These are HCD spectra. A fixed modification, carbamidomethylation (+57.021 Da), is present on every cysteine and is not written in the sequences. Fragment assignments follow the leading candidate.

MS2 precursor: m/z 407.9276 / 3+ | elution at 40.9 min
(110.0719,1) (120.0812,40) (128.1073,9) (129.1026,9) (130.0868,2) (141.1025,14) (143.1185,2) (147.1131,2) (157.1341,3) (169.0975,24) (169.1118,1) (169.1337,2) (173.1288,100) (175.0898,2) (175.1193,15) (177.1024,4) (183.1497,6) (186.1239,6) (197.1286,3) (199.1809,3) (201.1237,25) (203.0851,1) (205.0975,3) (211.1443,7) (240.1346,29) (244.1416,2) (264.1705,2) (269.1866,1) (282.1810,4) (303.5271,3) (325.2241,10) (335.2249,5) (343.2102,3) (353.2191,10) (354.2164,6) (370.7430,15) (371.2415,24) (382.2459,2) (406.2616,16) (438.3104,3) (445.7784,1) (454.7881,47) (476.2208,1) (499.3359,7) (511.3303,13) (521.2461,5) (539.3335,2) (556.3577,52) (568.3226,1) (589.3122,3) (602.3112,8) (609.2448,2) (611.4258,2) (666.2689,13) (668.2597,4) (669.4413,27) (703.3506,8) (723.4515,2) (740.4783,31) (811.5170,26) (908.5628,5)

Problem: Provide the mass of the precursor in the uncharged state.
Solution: Taking the proton mass 1.00728 off the m/z and then multiplying by 3 gives 1220.761 Da.

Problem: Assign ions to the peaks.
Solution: internal-PA-CO at 141.1025 | internal-PA at 169.0975 | internal-PV-CO at 169.1337 | a2 at 173.1288 | y1 at 175.1193 | internal-LP-CO at 183.1497 | y3^2 at 186.1239 | internal-PV at 197.1286 | b2 at 201.1237 | internal-LP at 211.1443 | internal-PAA at 240.1346 | internal-LPA at 282.1810 | y9^3 at 303.5271 | internal-KPV at 325.2241 | y6^2 at 335.2249 | internal-LPAA at 353.2191 | y3-NH3 at 354.2164 | y7^2 at 370.7430 | y3 at 371.2415 | internal-GKPV at 382.2459 | y8^2 at 406.2616 | y9^2 at 454.7881 | y4 at 499.3359 | y10^2 at 511.3303 | y5-NH3 at 539.3335 | y5 at 556.3577 | y6 at 669.4413 | y7 at 740.4783 | y8 at 811.5170 | y9 at 908.5628

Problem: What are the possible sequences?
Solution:
1. SILPAALGKPVR - 99%